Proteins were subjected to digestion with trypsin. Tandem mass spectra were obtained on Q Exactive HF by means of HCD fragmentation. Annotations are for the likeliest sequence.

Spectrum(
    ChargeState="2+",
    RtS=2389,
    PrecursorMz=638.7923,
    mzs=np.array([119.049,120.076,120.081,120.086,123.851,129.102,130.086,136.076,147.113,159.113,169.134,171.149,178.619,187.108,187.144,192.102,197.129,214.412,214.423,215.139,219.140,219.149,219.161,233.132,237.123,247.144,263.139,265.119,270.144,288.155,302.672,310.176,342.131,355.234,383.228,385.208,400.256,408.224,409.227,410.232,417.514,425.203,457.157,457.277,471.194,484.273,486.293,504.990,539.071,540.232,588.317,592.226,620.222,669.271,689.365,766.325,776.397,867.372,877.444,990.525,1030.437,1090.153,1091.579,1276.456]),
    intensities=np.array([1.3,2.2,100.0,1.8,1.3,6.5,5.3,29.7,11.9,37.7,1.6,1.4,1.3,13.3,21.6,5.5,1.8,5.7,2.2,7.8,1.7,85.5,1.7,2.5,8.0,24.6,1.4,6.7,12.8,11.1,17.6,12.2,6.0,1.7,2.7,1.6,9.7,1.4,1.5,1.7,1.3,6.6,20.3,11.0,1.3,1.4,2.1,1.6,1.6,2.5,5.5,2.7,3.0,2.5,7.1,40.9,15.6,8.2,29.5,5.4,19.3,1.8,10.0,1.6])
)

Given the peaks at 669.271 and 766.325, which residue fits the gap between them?
Between the peaks lies a gap of 97.054, matching proline (P), for which the residue mass is 97.053.

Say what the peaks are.
120.081 = imm(F), 129.102 = y1-H2O, 130.086 = y1-NH3, 136.076 = imm(Y), 147.113 = y1, 219.149 = a2, 237.123 = int(YT-CO), 247.144 = b2, 263.139 = int(VY), 265.119 = int(YT), 310.176 = y2, 342.131 = int(PED), 425.203 = y3, 457.157 = int(PEDD), 540.232 = y4, 620.222 = int(PEDDY), 669.271 = y5, 766.325 = y6, 867.372 = y7, 1030.437 = y8

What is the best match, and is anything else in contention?
FVYTPEDDYK (confidence 99%)

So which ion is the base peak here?
m/z 120.081: imm(F), the immonium ion of phenylalanine.

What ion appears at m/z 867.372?
m/z 867.372 corresponds to y7, i.e. the last 7 residues (TPEDDYK), charge 1+.